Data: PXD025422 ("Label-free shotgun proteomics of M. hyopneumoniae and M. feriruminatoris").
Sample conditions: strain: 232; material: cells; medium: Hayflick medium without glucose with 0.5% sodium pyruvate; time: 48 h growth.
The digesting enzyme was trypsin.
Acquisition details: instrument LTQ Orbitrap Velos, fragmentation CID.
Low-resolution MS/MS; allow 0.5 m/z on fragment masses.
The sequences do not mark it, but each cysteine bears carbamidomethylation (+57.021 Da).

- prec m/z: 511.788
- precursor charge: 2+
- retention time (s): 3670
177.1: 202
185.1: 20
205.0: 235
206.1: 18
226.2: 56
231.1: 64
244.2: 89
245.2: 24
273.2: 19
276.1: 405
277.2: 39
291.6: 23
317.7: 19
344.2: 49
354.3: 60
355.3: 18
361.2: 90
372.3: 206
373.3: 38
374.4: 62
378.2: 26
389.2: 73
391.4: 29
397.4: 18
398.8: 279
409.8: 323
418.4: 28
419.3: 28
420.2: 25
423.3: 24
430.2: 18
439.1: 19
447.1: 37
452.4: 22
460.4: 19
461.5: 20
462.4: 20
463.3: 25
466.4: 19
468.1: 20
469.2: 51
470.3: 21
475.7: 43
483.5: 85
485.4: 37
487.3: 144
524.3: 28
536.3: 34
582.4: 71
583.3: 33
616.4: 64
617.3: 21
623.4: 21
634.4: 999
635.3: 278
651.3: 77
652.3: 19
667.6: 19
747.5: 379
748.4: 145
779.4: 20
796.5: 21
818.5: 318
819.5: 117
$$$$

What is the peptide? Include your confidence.
GFALFDKPK
Certainty: firm, 99%

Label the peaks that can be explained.
177.1 (a2), 205.0 (b2), 226.2 (y2-H2O), 244.2 (y2), 276.1 (b3), 354.3 (y3-H2O), 361.2 (a4), 372.3 (y3), 373.3 (y3 iso1), 389.2 (b4), 409.8 (y7++), 469.2 (y4-H2O), 483.5 (y8++), 487.3 (y4), 536.3 (b5), 616.4 (y5-H2O), 634.4 (y5), 635.3 (y5 iso1), 651.3 (b6), 652.3 (b6 iso1), 747.5 (y6), 748.4 (y6 iso1), 779.4 (b7), 818.5 (y7), 819.5 (y7 iso1)

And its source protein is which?
Lppt protein (mhp384, Q600S0, Mesomycoplasma hyopneumoniae), residues 931 to 939.

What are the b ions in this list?
b2, b3, b4, b5, b6 and b7.